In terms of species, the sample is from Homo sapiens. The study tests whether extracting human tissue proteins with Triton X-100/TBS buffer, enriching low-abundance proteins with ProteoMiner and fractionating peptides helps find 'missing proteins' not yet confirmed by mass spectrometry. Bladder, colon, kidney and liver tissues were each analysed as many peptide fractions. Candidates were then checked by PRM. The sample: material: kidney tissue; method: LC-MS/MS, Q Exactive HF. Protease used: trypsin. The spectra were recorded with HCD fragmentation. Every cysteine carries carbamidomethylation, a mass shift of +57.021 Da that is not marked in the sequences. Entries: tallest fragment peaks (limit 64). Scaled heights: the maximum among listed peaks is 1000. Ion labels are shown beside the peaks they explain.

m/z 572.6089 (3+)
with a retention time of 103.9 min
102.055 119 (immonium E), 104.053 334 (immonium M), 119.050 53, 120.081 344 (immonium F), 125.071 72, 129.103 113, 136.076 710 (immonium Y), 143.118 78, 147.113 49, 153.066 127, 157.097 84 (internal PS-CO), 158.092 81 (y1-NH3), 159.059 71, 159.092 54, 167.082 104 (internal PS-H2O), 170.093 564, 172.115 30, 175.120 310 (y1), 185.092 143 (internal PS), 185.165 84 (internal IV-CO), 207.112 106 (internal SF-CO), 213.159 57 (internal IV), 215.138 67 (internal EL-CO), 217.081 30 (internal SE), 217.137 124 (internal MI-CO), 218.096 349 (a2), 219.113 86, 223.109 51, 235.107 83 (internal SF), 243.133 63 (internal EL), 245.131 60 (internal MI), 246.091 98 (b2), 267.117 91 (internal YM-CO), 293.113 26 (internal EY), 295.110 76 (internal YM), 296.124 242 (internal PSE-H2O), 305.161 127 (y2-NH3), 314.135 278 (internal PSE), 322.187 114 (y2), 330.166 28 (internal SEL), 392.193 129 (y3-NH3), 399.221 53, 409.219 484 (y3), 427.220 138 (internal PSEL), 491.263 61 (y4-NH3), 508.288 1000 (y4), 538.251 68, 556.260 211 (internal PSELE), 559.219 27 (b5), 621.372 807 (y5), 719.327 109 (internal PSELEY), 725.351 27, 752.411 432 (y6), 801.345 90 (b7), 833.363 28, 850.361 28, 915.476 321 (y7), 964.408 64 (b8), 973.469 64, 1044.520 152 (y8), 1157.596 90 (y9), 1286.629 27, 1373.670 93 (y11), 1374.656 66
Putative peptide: NMPSELEYMIVSFR (almost certain, 99%)
Chemical formula: C76H118N18O23S2; Calculated mass: 1714.8059 Da; Error: -0.6 ppm; Cleavages seen: 11 of 13; Protein match: Intermembrane lipid transfer protein VPS13B (VPS13B, Q7Z7G8); Protein positions: 2515-2528; Species: Homo sapiens; Order taken from the database: N1-M2, S4-E5